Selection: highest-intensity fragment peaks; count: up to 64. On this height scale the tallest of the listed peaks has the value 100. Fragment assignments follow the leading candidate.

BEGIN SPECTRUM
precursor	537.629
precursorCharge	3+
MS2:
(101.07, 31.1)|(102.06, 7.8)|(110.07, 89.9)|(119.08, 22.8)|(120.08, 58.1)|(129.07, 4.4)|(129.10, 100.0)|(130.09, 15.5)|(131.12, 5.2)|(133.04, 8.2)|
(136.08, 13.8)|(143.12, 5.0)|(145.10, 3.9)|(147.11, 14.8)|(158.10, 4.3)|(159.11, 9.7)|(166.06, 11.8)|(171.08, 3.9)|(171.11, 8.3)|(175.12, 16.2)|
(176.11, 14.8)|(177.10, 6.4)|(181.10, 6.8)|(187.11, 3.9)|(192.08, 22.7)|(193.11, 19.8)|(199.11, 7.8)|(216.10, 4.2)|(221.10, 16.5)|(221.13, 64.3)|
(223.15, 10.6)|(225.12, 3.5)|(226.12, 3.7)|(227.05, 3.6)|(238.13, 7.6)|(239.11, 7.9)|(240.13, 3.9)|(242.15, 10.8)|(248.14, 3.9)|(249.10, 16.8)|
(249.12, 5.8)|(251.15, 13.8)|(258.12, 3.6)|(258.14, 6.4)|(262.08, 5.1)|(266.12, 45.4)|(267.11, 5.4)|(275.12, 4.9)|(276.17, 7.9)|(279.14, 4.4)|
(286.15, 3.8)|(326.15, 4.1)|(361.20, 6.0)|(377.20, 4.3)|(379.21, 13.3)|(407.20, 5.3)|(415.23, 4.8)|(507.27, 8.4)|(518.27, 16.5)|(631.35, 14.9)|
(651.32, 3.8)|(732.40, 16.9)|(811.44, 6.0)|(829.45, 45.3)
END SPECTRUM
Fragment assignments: 175.12 = y1 | 518.27 = y4 | 631.35 = y5 | 732.40 = y6 | 829.45 = y7 | 415.23 = y7²⁺ | 129.07 = b1 | 266.12 = b2 | 379.21 = b3 | 507.27 = b4 | 286.15 = y2-NH3 | 811.44 = y7-H2O | 361.20 = b3-H2O | 101.07 = a1 | 238.13 = a2 | 171.11 = int PT-CO | 181.10 = int PT-H2O | 199.11 = int PT | 216.10 = int SQ | 223.15 = int HI-CO | 242.15 = int IQ | 251.15 = int HI | 276.17 = int FK | 110.07 = imm H | 120.08 = imm F
Suggested sequence: (cam)-AHIQFKPTLSQQR
Chance of being right: 45%
Lower-ranked matches: AH(cam)IQFKPTLSQQR (prob. 40%)
Protein match: Inter alpha-trypsin inhibitor, heavy chain 4 (Itih4, F7EYF5)
Measured neutral mass: 1609.865 Da

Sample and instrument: Material from Rattus norvegicus was analysed. Digestion: trypsin.